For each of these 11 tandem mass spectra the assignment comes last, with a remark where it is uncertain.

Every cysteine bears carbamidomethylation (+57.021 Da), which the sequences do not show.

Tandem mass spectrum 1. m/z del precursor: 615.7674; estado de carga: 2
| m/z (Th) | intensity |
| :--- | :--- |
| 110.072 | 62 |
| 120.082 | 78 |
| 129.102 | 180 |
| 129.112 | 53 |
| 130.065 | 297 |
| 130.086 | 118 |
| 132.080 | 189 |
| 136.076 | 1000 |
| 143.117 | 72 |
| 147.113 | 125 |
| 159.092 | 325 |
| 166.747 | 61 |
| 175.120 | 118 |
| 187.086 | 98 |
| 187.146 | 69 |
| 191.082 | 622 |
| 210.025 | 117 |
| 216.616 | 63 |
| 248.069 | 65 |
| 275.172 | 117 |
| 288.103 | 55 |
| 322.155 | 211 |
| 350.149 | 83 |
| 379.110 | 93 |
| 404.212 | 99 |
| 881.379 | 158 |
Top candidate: YWSCMVEGAK 90%
Formula: C54H79N13O16S2
Monoisotopic mass: 1229.5209 Da
Mass error: -0.5 ppm
Assignments:
| m/z | ion |
|---|---|
| 129.102 | y1-H2O |
| 130.086 | y1-NH3 |
| 136.076 | Imm-Y |
| 147.113 | y1 |
| 159.092 | Imm-W |
| 248.069 | int SC |
| 275.172 | y3 |
| 322.155 | a2 |
| 350.149 | b2 |
| 379.110 | int SCM |
| 404.212 | y4 |
| 881.379 | y8 |

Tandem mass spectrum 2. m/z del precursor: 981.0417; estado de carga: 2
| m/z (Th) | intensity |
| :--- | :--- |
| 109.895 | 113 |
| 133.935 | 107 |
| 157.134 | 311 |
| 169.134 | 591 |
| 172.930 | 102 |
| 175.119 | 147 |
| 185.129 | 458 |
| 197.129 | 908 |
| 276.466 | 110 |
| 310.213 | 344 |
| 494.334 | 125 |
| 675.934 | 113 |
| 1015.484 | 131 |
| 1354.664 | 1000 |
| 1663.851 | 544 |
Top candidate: ALIPVLPKDDEFAYTIR 90%
Formula: C92H145N21O26
Monoisotopic mass: 1960.0670 Da
Mass error: +1.0 ppm
Assignments:
| m/z | ion |
|---|---|
| 157.134 | a2 |
| 169.134 | int PV-CO |
| 175.119 | y1 |
| 185.129 | b2 |
| 197.129 | int PV |
| 310.213 | int IPV |
| 494.334 | b5 |
| 1354.664 | y11 |

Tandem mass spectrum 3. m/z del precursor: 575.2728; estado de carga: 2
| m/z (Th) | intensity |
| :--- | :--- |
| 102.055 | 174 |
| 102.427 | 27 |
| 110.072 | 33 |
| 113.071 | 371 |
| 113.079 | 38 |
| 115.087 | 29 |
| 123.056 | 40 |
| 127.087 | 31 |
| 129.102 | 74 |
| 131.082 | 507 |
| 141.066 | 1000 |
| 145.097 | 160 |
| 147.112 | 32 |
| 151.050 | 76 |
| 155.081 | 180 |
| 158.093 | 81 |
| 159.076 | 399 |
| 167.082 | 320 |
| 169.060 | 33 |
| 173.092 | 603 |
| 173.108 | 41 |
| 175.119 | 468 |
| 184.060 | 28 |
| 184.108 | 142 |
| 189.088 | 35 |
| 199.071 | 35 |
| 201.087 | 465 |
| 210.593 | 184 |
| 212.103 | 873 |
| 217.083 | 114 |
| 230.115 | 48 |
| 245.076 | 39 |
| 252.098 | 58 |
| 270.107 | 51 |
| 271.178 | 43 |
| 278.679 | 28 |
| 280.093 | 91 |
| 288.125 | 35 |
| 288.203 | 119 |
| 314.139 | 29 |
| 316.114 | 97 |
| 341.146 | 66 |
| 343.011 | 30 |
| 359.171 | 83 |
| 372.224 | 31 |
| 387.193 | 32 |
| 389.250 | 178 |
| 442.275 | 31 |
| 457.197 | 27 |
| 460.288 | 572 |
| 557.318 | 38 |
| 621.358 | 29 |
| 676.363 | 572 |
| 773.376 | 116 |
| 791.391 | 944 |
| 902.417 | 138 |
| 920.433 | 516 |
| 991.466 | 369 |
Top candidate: GTAEDTDATIR 99%
Formula: C45H76N14O21
Monoisotopic mass: 1148.5309 Da
Mass error: +0.1 ppm
Assignments:
| m/z | ion |
|---|---|
| 102.055 | Imm-E |
| 131.082 | a2 |
| 141.066 | b2-H2O |
| 145.097 | int TA-CO |
| 155.081 | int TA-H2O |
| 158.093 | y1-NH3 |
| 159.076 | b2 |
| 173.092 | int TA |
| 175.119 | y1 |
| 189.088 | int DT-CO |
| 199.071 | int DT-H2O |
| 201.087 | int AE |
| 212.103 | b3-H2O |
| 217.083 | int DT |
| 230.115 | b3 |
| 245.076 | int ED |
| 271.178 | y2-NH3 |
| 288.203 | y2 |
| 316.114 | int AED |
| 341.146 | b4-H2O |
| 372.224 | y3-NH3 |
| 387.193 | y7-H2O++ |
| 389.250 | y3 |
| 442.275 | y4-H2O |
| 460.288 | y4 |
| 676.363 | y6 |
| 773.376 | y7-H2O |
| 791.391 | y7 |
| 902.417 | y8-H2O |
| 920.433 | y8 |
| 991.466 | y9 |

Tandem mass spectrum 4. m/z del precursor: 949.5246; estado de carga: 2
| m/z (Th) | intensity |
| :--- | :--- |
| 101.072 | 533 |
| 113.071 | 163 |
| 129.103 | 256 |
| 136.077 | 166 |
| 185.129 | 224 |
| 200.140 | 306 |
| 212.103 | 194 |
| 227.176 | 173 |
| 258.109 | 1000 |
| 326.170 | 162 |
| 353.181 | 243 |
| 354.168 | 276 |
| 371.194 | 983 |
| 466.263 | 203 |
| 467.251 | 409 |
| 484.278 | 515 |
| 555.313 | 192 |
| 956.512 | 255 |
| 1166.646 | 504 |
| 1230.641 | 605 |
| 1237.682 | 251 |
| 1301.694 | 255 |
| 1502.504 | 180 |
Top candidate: QELLIAPISAGQQVGM(ox)VK 90%
Formula: C83H144N22O26S
Monoisotopic mass: 1897.0343 Da
Mass error: +0.2 ppm
Assignments:
| m/z | ion |
|---|---|
| 101.072 | a1 |
| 129.103 | y1-H2O |
| 185.129 | int IA |
| 227.176 | int LL |
| 258.109 | b2 |
| 353.181 | b3-H2O |
| 354.168 | b3-NH3 |
| 371.194 | b3 |
| 466.263 | b4-H2O |
| 467.251 | y9++ |
| 484.278 | b4 |
| 1301.694 | y13 |

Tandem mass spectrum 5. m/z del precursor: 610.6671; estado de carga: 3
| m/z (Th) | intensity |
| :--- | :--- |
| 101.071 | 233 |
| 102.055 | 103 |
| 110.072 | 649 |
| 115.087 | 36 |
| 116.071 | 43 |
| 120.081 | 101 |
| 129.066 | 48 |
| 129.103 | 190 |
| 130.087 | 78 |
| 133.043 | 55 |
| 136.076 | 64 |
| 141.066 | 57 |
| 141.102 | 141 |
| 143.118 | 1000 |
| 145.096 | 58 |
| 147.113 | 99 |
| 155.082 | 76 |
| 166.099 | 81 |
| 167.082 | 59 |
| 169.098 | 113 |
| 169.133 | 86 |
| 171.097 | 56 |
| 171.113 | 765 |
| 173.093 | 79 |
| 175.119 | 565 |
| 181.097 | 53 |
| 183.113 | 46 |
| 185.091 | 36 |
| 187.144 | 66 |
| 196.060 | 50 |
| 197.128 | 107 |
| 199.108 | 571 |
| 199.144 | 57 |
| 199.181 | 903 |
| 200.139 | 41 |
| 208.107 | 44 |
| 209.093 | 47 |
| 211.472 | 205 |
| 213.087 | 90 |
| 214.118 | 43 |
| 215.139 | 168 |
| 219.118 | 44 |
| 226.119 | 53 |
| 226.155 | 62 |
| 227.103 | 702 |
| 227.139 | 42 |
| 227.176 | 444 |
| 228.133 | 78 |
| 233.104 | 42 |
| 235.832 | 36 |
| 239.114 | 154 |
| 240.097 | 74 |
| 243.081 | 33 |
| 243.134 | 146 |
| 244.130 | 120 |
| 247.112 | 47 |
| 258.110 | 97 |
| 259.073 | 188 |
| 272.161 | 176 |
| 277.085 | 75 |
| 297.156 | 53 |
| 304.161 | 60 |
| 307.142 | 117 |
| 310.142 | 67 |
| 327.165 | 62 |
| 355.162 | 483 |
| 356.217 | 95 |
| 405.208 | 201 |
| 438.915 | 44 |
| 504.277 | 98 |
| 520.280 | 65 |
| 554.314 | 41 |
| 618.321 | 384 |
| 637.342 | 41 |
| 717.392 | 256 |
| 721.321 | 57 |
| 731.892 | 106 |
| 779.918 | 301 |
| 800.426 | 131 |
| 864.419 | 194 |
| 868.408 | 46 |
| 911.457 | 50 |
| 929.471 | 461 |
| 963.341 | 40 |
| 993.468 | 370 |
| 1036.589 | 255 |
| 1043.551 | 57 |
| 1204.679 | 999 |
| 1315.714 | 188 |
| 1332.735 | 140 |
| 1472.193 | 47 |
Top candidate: GITPEQPAPVSVPRPER 99%
Formula: C80H132N24O25
Monoisotopic mass: 1828.9795 Da
Mass error: -0.0 ppm
Assignments:
| m/z | ion |
|---|---|
| 101.071 | Imm-Q |
| 102.055 | Imm-E |
| 143.118 | a2 |
| 171.113 | b2 |
| 175.119 | y1 |
| 272.161 | b3 |
| 297.156 | int QPA |
| 304.161 | y2 |
| 355.162 | int PEQ |
| 520.280 | y14+++ |
| 554.314 | y10++ |
| 637.342 | y5-NH3 |
| 779.918 | y14++ |
| 1036.589 | y9 |
| 1204.679 | y11 |
| 1315.714 | y12-NH3 |
| 1332.735 | y12 |

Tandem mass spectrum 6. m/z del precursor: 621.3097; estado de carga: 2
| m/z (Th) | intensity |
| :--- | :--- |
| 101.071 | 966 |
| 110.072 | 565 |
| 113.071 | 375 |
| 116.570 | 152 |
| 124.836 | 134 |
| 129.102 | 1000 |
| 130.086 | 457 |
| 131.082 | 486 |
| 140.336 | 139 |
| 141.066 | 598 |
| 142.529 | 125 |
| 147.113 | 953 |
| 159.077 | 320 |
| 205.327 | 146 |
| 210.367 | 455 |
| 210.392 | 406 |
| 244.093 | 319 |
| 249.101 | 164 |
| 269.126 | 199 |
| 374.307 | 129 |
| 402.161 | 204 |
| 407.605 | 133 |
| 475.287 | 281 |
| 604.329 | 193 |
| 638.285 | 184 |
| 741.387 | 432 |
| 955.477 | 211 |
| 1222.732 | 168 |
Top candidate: GTQDVHETNLK 99%
Formula: C51H84N16O20
Monoisotopic mass: 1240.6048 Da
Mass error: +0.1 ppm
Assignments:
| m/z | ion |
|---|---|
| 101.071 | Imm-Q |
| 110.072 | Imm-H |
| 129.102 | y1-H2O |
| 130.086 | y1-NH3 |
| 131.082 | a2 |
| 141.066 | b2-H2O |
| 147.113 | y1 |
| 159.077 | b2 |
| 244.093 | int QD |
| 269.126 | b3-H2O |
| 402.161 | b4 |
| 475.287 | y4 |
| 604.329 | y5 |
| 638.285 | b6 |
| 741.387 | y6 |
| 955.477 | y8 |

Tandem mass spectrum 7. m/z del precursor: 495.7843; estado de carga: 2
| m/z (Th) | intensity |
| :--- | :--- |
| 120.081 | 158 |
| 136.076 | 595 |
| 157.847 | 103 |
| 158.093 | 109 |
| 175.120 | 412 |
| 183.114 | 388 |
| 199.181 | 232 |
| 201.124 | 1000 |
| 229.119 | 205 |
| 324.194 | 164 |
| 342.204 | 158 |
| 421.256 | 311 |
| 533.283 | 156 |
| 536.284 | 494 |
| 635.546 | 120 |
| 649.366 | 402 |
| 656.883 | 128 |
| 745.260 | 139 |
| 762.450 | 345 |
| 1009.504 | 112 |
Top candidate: EVLLDVFR 99%
Formula: C46H75N11O13
Monoisotopic mass: 989.5546 Da
Mass error: -0.5 ppm
Assignments:
| m/z | ion |
|---|---|
| 120.081 | Imm-F |
| 158.093 | y1-NH3 |
| 175.120 | y1 |
| 201.124 | a2 |
| 229.119 | b2 |
| 324.194 | b3-H2O |
| 342.204 | b3 |
| 421.256 | y3 |
| 536.284 | y4 |
| 649.366 | y5 |
| 762.450 | y6 |

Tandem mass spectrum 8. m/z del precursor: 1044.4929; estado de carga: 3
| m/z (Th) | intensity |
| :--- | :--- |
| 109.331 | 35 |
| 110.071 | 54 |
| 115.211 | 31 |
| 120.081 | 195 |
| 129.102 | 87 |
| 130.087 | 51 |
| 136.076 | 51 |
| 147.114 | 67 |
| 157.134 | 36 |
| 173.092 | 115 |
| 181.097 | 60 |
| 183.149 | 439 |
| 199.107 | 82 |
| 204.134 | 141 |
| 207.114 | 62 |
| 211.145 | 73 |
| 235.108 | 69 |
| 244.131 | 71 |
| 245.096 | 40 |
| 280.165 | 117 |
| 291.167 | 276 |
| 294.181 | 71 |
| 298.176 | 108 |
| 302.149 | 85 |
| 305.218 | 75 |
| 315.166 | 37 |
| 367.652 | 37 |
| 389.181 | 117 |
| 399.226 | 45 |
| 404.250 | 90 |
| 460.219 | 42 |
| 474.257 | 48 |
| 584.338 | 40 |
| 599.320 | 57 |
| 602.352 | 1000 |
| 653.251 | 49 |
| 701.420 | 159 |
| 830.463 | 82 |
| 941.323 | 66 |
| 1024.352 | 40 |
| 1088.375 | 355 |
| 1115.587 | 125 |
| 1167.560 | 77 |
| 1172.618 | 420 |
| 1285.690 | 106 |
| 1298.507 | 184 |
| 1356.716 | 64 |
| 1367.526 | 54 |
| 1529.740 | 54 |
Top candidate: DGDDLHCQM(ox)PISFATAALGGDLEVPTLSGK 90%
Formula: C133H211N35O48S2
Monoisotopic mass: 3130.4587 Da
Mass error: -0.6 ppm
Assignments:
| m/z | ion |
|---|---|
| 110.071 | Imm-H |
| 120.081 | Imm-F |
| 129.102 | y1-H2O |
| 130.087 | y1-NH3 |
| 147.114 | y1 |
| 173.092 | int AT |
| 181.097 | int PT-H2O |
| 183.149 | int PI-CO |
| 199.107 | int PT |
| 204.134 | y2 |
| 207.114 | int SF-CO |
| 211.145 | int PI |
| 235.108 | int SF |
| 244.131 | int ATA |
| 245.096 | int M(ox)P |
| 280.165 | int PIS-H2O |
| 291.167 | y3 |
| 298.176 | int PIS |
| 315.166 | int ATAA |
| 399.226 | int PTLS |
| 404.250 | y4 |
| 584.338 | y6-H2O |
| 602.352 | y6 |
| 653.251 | b6 |
| 701.420 | y7 |
| 830.463 | y8 |
| 1088.375 | b9 |
| 1115.587 | y11 |
| 1172.618 | y12 |
| 1285.690 | y13 |
| 1298.507 | b11 |
| 1367.526 | b12-H2O |

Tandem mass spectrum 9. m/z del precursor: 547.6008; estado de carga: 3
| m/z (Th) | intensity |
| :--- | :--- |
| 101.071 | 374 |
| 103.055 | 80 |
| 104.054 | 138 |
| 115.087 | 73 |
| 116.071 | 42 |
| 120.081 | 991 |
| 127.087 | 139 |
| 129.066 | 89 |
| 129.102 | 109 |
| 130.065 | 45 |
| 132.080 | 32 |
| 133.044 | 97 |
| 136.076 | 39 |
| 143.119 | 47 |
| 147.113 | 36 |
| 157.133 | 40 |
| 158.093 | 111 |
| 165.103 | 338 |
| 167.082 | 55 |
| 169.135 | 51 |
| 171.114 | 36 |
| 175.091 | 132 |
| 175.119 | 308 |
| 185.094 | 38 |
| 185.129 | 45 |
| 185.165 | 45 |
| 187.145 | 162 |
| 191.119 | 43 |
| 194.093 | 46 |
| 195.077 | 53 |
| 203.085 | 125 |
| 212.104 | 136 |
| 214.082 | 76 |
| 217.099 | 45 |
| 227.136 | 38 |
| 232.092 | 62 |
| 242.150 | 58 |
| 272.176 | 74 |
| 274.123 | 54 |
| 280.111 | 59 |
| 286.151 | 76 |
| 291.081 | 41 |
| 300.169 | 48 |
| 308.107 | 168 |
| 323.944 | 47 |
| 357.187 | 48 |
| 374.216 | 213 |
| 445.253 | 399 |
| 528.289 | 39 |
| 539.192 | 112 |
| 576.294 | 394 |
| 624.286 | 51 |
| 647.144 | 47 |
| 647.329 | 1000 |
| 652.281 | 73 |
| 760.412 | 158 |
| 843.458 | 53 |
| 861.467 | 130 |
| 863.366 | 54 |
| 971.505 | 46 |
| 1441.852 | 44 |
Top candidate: FCSSGLQTIAMAAQR 99%
Formula: C68H113N21O22S2
Monoisotopic mass: 1639.7810 Da
Mass error: -0.3 ppm
Assignments:
| m/z | ion |
|---|---|
| 101.071 | Imm-Q |
| 104.054 | Imm-M |
| 120.081 | Imm-F |
| 133.044 | Imm-C(cam) |
| 143.119 | int GL-CO |
| 157.133 | int IA-CO |
| 158.093 | y1-NH3 |
| 171.114 | int GL |
| 175.091 | int AM-CO |
| 175.119 | y1 |
| 185.129 | int IA |
| 203.085 | int AM |
| 214.082 | int SSG-H2O |
| 232.092 | int SSG |
| 242.150 | int LQ |
| 274.123 | int AMA |
| 280.111 | a2 |
| 286.151 | y2-NH3 |
| 308.107 | b2 |
| 357.187 | y3-NH3 |
| 374.216 | y3 |
| 445.253 | y4 |
| 539.192 | b5 |
| 576.294 | y5 |
| 624.286 | a6 |
| 647.329 | y6 |
| 652.281 | b6 |
| 760.412 | y7 |
| 843.458 | y8-H2O |
| 861.467 | y8 |
| 863.366 | b8-H2O |
| 971.505 | y9-H2O |

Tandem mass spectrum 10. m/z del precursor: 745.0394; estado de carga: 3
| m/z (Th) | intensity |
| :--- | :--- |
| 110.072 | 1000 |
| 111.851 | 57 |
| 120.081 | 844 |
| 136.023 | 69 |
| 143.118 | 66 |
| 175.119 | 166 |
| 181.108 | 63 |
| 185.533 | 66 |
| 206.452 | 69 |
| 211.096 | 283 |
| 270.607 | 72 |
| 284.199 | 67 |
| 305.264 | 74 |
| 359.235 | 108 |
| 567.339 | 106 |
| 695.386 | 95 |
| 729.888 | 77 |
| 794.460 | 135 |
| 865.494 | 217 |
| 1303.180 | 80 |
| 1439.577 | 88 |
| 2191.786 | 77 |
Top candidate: GAFNM(ox)THGATLGGHAVQHAIAR 90%
Formula: C95H149N33O28S
Monoisotopic mass: 2232.0971 Da
Mass error: -0.3 ppm
Assignments:
| m/z | ion |
|---|---|
| 110.072 | Imm-H |
| 120.081 | Imm-F |
| 175.119 | y1 |
| 359.235 | y3 |
| 567.339 | y5 |
| 695.386 | y6 |
| 729.888 | y15++ |
| 794.460 | y7 |
| 865.494 | y8 |

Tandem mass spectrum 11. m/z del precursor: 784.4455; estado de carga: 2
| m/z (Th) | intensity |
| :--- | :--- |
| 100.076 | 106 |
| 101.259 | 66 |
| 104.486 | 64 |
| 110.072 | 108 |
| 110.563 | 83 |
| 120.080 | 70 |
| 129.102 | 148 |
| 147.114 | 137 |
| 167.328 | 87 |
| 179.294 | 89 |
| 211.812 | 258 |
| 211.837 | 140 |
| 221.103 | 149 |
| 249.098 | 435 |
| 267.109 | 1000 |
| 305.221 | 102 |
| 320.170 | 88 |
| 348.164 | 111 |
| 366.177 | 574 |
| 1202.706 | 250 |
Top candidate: EHVPVSIYLVNGIK 60%
Assignments:
| m/z | ion |
|---|---|
| 110.072 | Imm-H |
| 129.102 | y1-H2O |
| 147.114 | y1 |
| 249.098 | b2-H2O |
| 267.109 | b2 |
| 348.164 | b3-H2O |
| 366.177 | b3 |
| 1202.706 | y11 |

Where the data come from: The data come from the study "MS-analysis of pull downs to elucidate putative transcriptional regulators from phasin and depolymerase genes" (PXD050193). Sample origin: Cupriavidus necator H16. The proteins were cleaved with trypsin. Instrument: Q Exactive HF. Peaks come from MaxQuant's processed lists, in which most multiply charged fragments are given as 1+.